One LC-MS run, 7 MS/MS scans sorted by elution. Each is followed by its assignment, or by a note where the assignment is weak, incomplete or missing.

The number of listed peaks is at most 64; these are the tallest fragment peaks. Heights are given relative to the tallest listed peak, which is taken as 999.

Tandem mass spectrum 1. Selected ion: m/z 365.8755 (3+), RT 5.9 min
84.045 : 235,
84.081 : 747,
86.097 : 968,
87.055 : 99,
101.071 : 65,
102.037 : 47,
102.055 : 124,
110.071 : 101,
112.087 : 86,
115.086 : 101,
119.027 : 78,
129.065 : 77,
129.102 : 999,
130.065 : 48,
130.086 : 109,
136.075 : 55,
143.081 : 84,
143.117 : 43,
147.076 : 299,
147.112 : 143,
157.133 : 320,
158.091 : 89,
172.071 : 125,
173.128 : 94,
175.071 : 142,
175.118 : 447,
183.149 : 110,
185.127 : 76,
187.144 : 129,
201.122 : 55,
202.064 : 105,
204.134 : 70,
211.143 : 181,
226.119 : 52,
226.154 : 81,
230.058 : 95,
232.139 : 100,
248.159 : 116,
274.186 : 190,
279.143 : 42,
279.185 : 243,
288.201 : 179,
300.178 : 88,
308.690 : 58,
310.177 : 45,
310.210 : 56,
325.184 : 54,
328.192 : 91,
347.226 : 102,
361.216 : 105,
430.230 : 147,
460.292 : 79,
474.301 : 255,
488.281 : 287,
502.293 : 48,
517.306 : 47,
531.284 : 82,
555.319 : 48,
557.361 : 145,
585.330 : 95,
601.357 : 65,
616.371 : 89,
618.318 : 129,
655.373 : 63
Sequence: ALAANPKPEGK
How sure: 0.99
Matched peaks:
84.045 : 235 imm. E-H2O,
84.081 : 747 imm. K-NH3,
86.097 : 968 imm. L/I,
87.055 : 99 imm. N,
101.071 : 65 ?,
102.037 : 47 ?,
102.055 : 124 imm. E,
110.071 : 101 ?,
112.087 : 86 ?,
115.086 : 101 ?,
119.027 : 78 ?,
129.065 : 77 ?,
129.102 : 999 y1-H2O,
130.065 : 48 ?,
130.086 : 109 y1-NH3,
136.075 : 55 ?,
143.081 : 84 ?,
143.117 : 43 ?,
147.076 : 299 ?,
147.112 : 143 y1,
157.133 : 320 a2,
158.091 : 89 ?,
172.071 : 125 ?,
173.128 : 94 ?,
175.071 : 142 ?,
175.118 : 447 ?,
183.149 : 110 ?,
185.127 : 76 b2,
187.144 : 129 ?,
201.122 : 55 ?,
202.064 : 105 ?,
204.134 : 70 y2,
211.143 : 181 ?,
226.119 : 52 ?,
226.154 : 81 ?,
230.058 : 95 ?,
232.139 : 100 ?,
248.159 : 116 ?,
274.186 : 190 ?,
279.143 : 42 ?,
279.185 : 243 ?,
288.201 : 179 ?,
300.178 : 88 ?,
308.690 : 58 ?,
310.177 : 45 ?,
310.210 : 56 ?,
325.184 : 54 b7-NH3^2,
328.192 : 91 y6^2,
347.226 : 102 ?,
361.216 : 105 ?,
430.230 : 147 y4,
460.292 : 79 ?,
474.301 : 255 ?,
488.281 : 287 ?,
502.293 : 48 ?,
517.306 : 47 ?,
531.284 : 82 ?,
555.319 : 48 ?,
557.361 : 145 ?,
585.330 : 95 ?,
601.357 : 65 ?,
616.371 : 89 ?,
618.318 : 129 ?,
655.373 : 63 y6

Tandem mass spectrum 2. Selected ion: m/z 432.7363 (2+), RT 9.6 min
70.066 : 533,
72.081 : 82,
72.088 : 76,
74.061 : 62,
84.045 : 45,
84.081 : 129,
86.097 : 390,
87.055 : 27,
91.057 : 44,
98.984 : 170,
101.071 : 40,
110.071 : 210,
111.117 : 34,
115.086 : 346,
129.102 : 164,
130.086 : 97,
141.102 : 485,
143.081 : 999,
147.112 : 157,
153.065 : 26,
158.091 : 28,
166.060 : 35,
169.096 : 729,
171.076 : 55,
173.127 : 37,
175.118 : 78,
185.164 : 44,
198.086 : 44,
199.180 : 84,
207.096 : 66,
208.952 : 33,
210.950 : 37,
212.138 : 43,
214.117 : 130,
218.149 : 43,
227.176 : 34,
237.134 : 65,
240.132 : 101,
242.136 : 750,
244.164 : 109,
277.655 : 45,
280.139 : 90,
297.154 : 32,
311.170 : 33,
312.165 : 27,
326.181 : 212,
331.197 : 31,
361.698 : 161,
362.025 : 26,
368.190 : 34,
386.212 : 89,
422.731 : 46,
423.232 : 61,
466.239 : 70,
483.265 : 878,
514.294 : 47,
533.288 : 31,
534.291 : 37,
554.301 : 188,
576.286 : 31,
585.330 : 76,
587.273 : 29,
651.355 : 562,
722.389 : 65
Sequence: AARDYLR
How sure: 0.40
Matched peaks:
70.066 : 533 ?,
72.081 : 82 ?,
72.088 : 76 ?,
74.061 : 62 ?,
84.045 : 45 ?,
84.081 : 129 ?,
86.097 : 390 imm. L/I,
87.055 : 27 ?,
91.057 : 44 ?,
98.984 : 170 ?,
101.071 : 40 ?,
110.071 : 210 ?,
111.117 : 34 ?,
115.086 : 346 a2,
129.102 : 164 ?,
130.086 : 97 ?,
141.102 : 485 ?,
143.081 : 999 b2,
147.112 : 157 ?,
153.065 : 26 ?,
158.091 : 28 y1-NH3,
166.060 : 35 ?,
169.096 : 729 ?,
171.076 : 55 ?,
173.127 : 37 ?,
175.118 : 78 y1,
185.164 : 44 ?,
198.086 : 44 ?,
199.180 : 84 ?,
207.096 : 66 ?,
208.952 : 33 ?,
210.950 : 37 ?,
212.138 : 43 ?,
214.117 : 130 ?,
218.149 : 43 ?,
227.176 : 34 ?,
237.134 : 65 ?,
240.132 : 101 ?,
242.136 : 750 ?,
244.164 : 109 ?,
277.655 : 45 ?,
280.139 : 90 b5-H2O^2,
297.154 : 32 ?,
311.170 : 33 ?,
312.165 : 27 ?,
326.181 : 212 ?,
331.197 : 31 ?,
361.698 : 161 y5^2,
362.025 : 26 ?,
368.190 : 34 ?,
386.212 : 89 ?,
422.731 : 46 ?,
423.232 : 61 ?,
466.239 : 70 ?,
483.265 : 878 ?,
514.294 : 47 ?,
533.288 : 31 ?,
534.291 : 37 ?,
554.301 : 188 ?,
576.286 : 31 ?,
585.330 : 76 ?,
587.273 : 29 ?,
651.355 : 562 ?,
722.389 : 65 y5

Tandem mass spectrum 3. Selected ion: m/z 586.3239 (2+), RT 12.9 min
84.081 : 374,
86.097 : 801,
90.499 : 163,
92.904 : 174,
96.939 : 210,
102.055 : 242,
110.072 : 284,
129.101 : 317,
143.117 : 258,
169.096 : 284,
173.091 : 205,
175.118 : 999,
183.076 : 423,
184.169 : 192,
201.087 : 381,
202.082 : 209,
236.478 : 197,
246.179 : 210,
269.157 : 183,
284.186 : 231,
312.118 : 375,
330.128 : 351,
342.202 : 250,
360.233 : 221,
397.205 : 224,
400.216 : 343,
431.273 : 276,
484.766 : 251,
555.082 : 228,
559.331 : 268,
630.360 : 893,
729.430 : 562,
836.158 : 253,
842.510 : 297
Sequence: EAEIVAQAGRK
How sure: 0.99
Matched peaks:
84.081 : 374 imm. K-NH3,
86.097 : 801 imm. L/I,
90.499 : 163 ?,
92.904 : 174 ?,
96.939 : 210 ?,
102.055 : 242 a1,
110.072 : 284 ?,
129.101 : 317 y1-H2O,
143.117 : 258 ?,
169.096 : 284 ?,
173.091 : 205 a2,
175.118 : 999 ?,
183.076 : 423 b2-H2O,
184.169 : 192 ?,
201.087 : 381 b2,
202.082 : 209 ?,
236.478 : 197 ?,
246.179 : 210 ?,
269.157 : 183 ?,
284.186 : 231 ?,
312.118 : 375 b3-H2O,
330.128 : 351 b3,
342.202 : 250 internal EIV,
360.233 : 221 y3,
397.205 : 224 ?,
400.216 : 343 ?,
431.273 : 276 y4,
484.766 : 251 ?,
555.082 : 228 ?,
559.331 : 268 y5,
630.360 : 893 y6,
729.430 : 562 y7,
836.158 : 253 ?,
842.510 : 297 y8

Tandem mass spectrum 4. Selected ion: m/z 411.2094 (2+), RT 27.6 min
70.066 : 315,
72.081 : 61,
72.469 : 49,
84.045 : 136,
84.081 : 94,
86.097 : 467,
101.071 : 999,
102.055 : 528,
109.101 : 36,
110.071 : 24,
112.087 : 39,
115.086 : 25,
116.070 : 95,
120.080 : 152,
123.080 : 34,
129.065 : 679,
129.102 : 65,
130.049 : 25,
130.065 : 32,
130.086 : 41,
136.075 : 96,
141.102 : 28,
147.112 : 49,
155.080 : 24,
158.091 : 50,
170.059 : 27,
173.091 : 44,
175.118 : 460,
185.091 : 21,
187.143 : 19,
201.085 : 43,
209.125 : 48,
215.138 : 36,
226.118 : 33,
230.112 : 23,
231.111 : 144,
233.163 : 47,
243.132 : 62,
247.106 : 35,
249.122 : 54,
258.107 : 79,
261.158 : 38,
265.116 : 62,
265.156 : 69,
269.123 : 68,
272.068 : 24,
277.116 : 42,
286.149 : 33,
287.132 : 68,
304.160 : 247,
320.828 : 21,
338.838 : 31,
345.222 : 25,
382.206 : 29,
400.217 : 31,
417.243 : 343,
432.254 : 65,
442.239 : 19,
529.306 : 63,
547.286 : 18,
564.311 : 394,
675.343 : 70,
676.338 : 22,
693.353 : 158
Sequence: GAEFLER
How sure: 0.99
Matched peaks:
70.066 : 315 ?,
72.081 : 61 ?,
72.469 : 49 ?,
84.045 : 136 imm. E-H2O,
84.081 : 94 ?,
86.097 : 467 imm. L/I,
101.071 : 999 a2,
102.055 : 528 imm. E,
109.101 : 36 ?,
110.071 : 24 ?,
112.087 : 39 imm. R-NH3,
115.086 : 25 ?,
116.070 : 95 ?,
120.080 : 152 imm. F,
123.080 : 34 ?,
129.065 : 679 b2,
129.102 : 65 ?,
130.049 : 25 ?,
130.065 : 32 ?,
130.086 : 41 ?,
136.075 : 96 ?,
141.102 : 28 ?,
147.112 : 49 ?,
155.080 : 24 ?,
158.091 : 50 y1-NH3,
170.059 : 27 ?,
173.091 : 44 internal AE-CO,
175.118 : 460 y1,
185.091 : 21 ?,
187.143 : 19 ?,
201.085 : 43 internal AE,
209.125 : 48 ?,
215.138 : 36 internal LE-CO,
226.118 : 33 ?,
230.112 : 23 a3,
231.111 : 144 ?,
233.163 : 47 internal FL-CO,
243.132 : 62 internal LE,
247.106 : 35 ?,
249.122 : 54 internal EF-CO,
258.107 : 79 b3,
261.158 : 38 internal FL,
265.116 : 62 ?,
265.156 : 69 ?,
269.123 : 68 ?,
272.068 : 24 ?,
277.116 : 42 internal EF,
286.149 : 33 y2-H2O,
287.132 : 68 y2-NH3,
304.160 : 247 y2,
320.828 : 21 ?,
338.838 : 31 ?,
345.222 : 25 ?,
382.206 : 29 ?,
400.217 : 31 y3-NH3,
417.243 : 343 y3,
432.254 : 65 ?,
442.239 : 19 ?,
529.306 : 63 ?,
547.286 : 18 y4-NH3,
564.311 : 394 y4,
675.343 : 70 y5-H2O,
676.338 : 22 ?,
693.353 : 158 y5

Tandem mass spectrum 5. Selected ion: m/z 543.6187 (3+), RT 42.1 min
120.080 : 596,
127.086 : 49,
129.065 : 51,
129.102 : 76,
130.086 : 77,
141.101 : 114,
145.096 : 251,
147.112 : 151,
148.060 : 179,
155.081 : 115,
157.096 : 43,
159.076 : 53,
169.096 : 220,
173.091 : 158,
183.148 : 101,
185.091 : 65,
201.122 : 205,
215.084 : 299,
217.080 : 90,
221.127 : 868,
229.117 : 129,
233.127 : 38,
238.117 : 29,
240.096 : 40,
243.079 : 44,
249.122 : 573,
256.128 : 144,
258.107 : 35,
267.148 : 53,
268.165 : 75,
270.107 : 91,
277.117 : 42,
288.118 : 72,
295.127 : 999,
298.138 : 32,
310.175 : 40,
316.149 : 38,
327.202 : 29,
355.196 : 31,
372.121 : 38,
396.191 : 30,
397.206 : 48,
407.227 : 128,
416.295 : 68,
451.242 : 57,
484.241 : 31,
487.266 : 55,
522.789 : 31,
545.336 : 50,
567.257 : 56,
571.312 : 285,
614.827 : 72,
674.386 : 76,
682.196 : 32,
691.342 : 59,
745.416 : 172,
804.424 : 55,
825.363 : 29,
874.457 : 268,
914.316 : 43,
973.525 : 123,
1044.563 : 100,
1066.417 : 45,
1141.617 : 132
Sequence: ATDLSPAVEAEEIRK
How sure: 0.99
Matched peaks:
120.080 : 596 ?,
127.086 : 49 ?,
129.065 : 51 ?,
129.102 : 76 y1-H2O,
130.086 : 77 y1-NH3,
141.101 : 114 ?,
145.096 : 251 a2,
147.112 : 151 y1,
148.060 : 179 ?,
155.081 : 115 b2-H2O,
157.096 : 43 ?,
159.076 : 53 ?,
169.096 : 220 ?,
173.091 : 158 b2,
183.148 : 101 ?,
185.091 : 65 ?,
201.122 : 205 ?,
215.084 : 299 ?,
217.080 : 90 ?,
221.127 : 868 ?,
229.117 : 129 ?,
233.127 : 38 ?,
238.117 : 29 internal SPA-H2O,
240.096 : 40 ?,
243.079 : 44 ?,
249.122 : 573 ?,
256.128 : 144 internal SPA,
258.107 : 35 ?,
267.148 : 53 ?,
268.165 : 75 internal PAV,
270.107 : 91 b3-H2O,
277.117 : 42 ?,
288.118 : 72 b3,
295.127 : 999 ?,
298.138 : 32 internal DLS-H2O,
310.175 : 40 ?,
316.149 : 38 internal DLS,
327.202 : 29 ?,
355.196 : 31 internal SPAV,
372.121 : 38 ?,
396.191 : 30 ?,
397.206 : 48 internal PAVE,
407.227 : 128 ?,
416.295 : 68 y3,
451.242 : 57 ?,
484.241 : 31 ?,
487.266 : 55 y8^2,
522.789 : 31 y9^2,
545.336 : 50 y4,
567.257 : 56 ?,
571.312 : 285 y10^2,
614.827 : 72 y11^2,
674.386 : 76 y5,
682.196 : 32 ?,
691.342 : 59 ?,
745.416 : 172 y6,
804.424 : 55 ?,
825.363 : 29 ?,
874.457 : 268 y7,
914.316 : 43 ?,
973.525 : 123 y8,
1044.563 : 100 y9,
1066.417 : 45 ?,
1141.617 : 132 y10

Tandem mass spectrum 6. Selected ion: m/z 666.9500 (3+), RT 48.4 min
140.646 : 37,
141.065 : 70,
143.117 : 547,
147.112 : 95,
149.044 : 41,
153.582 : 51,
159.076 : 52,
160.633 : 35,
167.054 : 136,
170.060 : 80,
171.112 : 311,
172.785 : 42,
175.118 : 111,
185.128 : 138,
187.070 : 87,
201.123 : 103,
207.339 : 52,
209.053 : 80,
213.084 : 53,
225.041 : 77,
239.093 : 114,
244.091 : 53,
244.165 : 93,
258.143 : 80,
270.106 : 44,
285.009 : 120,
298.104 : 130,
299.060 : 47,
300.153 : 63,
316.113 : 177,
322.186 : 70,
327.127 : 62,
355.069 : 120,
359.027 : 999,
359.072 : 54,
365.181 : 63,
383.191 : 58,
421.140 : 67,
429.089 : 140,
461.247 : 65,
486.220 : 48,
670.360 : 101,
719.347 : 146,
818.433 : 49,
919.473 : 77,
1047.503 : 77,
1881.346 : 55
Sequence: AVEGEISADM(ox)ENEM(ox)WQK
How sure: 0.90
Matched peaks:
140.646 : 37 ?,
141.065 : 70 ?,
143.117 : 547 a2,
147.112 : 95 y1,
149.044 : 41 ?,
153.582 : 51 ?,
159.076 : 52 ?,
160.633 : 35 ?,
167.054 : 136 ?,
170.060 : 80 ?,
171.112 : 311 b2,
172.785 : 42 ?,
175.118 : 111 ?,
185.128 : 138 ?,
187.070 : 87 ?,
201.123 : 103 ?,
207.339 : 52 ?,
209.053 : 80 ?,
213.084 : 53 ?,
225.041 : 77 ?,
239.093 : 114 ?,
244.091 : 53 ?,
244.165 : 93 ?,
258.143 : 80 y2-NH3,
270.106 : 44 ?,
285.009 : 120 ?,
298.104 : 130 internal EGE-H2O,
299.060 : 47 ?,
300.153 : 63 b3,
316.113 : 177 internal EGE,
322.186 : 70 ?,
327.127 : 62 ?,
355.069 : 120 ?,
359.027 : 999 ?,
359.072 : 54 ?,
365.181 : 63 ?,
383.191 : 58 ?,
421.140 : 67 ?,
429.089 : 140 ?,
461.247 : 65 y3,
486.220 : 48 b5,
670.360 : 101 ?,
719.347 : 146 ?,
818.433 : 49 ?,
919.473 : 77 ?,
1047.503 : 77 ?,
1881.346 : 55 ?

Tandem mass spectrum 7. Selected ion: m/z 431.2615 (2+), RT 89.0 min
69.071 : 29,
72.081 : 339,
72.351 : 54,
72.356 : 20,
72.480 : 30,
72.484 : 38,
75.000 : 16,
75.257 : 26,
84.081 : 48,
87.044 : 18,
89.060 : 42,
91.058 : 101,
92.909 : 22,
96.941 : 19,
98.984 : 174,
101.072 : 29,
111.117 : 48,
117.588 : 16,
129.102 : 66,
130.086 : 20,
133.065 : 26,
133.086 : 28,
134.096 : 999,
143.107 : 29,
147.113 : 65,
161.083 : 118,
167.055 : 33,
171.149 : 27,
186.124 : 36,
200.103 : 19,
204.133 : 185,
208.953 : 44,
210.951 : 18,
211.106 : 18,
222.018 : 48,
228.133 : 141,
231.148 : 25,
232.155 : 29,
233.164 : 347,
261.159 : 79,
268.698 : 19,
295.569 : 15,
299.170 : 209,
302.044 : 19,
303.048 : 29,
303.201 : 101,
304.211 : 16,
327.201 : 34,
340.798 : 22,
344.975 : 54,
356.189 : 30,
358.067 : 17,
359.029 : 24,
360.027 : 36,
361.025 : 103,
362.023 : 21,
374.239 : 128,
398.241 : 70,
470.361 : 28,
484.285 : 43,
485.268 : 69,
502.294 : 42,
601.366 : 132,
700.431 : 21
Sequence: IAAFVVNK
How sure: 0.80
Matched peaks:
69.071 : 29 ?,
72.081 : 339 imm. V,
72.351 : 54 ?,
72.356 : 20 ?,
72.480 : 30 ?,
72.484 : 38 ?,
75.000 : 16 ?,
75.257 : 26 ?,
84.081 : 48 imm. K-NH3,
87.044 : 18 ?,
89.060 : 42 ?,
91.058 : 101 ?,
92.909 : 22 ?,
96.941 : 19 ?,
98.984 : 174 ?,
101.072 : 29 ?,
111.117 : 48 ?,
117.588 : 16 ?,
129.102 : 66 y1-H2O,
130.086 : 20 y1-NH3,
133.065 : 26 ?,
133.086 : 28 ?,
134.096 : 999 ?,
143.107 : 29 ?,
147.113 : 65 y1,
161.083 : 118 ?,
167.055 : 33 ?,
171.149 : 27 ?,
186.124 : 36 ?,
200.103 : 19 ?,
204.133 : 185 ?,
208.953 : 44 ?,
210.951 : 18 ?,
211.106 : 18 ?,
222.018 : 48 ?,
228.133 : 141 ?,
231.148 : 25 ?,
232.155 : 29 ?,
233.164 : 347 ?,
261.159 : 79 y2,
268.698 : 19 ?,
295.569 : 15 ?,
299.170 : 209 ?,
302.044 : 19 ?,
303.048 : 29 ?,
303.201 : 101 ?,
304.211 : 16 ?,
327.201 : 34 ?,
340.798 : 22 ?,
344.975 : 54 ?,
356.189 : 30 ?,
358.067 : 17 ?,
359.029 : 24 ?,
360.027 : 36 ?,
361.025 : 103 ?,
362.023 : 21 ?,
374.239 : 128 ?,
398.241 : 70 ?,
470.361 : 28 ?,
484.285 : 43 b5-H2O,
485.268 : 69 ?,
502.294 : 42 b5,
601.366 : 132 b6,
700.431 : 21 ?

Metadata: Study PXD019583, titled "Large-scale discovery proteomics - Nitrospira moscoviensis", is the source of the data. Sample origin: Nitrospira moscoviensis. Sample conditions: run type: fraction series; strain: M-1; genome: NZ_CP011801.1; material: cells; medium: NOB mineral salts medium with nitrite; setting: membrane bioreactor, steady state; extract: soluble protein fraction, high pH reversed-phase fractionated; fraction: high pH fraction 2. The protease used was trypsin. The instrument in this experiment was Q Exactive.